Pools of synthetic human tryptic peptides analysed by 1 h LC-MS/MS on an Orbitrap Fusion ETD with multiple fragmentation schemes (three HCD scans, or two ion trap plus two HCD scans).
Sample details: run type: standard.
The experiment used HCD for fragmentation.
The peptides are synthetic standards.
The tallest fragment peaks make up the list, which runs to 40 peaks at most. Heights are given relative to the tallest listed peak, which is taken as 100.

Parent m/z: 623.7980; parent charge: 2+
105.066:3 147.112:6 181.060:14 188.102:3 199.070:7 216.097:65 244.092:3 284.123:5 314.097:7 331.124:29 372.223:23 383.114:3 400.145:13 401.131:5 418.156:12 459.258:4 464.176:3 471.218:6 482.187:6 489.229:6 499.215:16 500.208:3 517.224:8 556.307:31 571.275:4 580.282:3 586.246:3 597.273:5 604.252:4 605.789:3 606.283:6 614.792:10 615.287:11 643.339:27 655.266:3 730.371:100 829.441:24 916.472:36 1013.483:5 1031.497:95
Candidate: SQDSVSSPSPQK
Certainty: firm, 99%
Other possibilities: n/a
Matched intensity: 90%
Measured neutral mass: 1245.581 Da
Assigned peaks: y1 147.112 | a2 188.102 | b2-NH3 199.070 | b2 216.097 | internal QD 244.092 | b3-NH3 314.097 | b3 331.124 | y3 372.223 | b4-H2O 400.145 | b4-NH3 401.131 | b4 418.156 | y4 459.258 | a5 489.229 | b5-H2O 499.215 | b5 517.224 | y5 556.307 | y11-H2O++ 571.275 | y11++ 580.282 | b6-H2O 586.246 | b6 604.252 | p-H2O++ 614.792 | p-NH3++ 615.287 | y6 643.339 | y7 730.371 | y8 829.441 | y9 916.472 | y10-H2O 1013.483 | y10 1031.497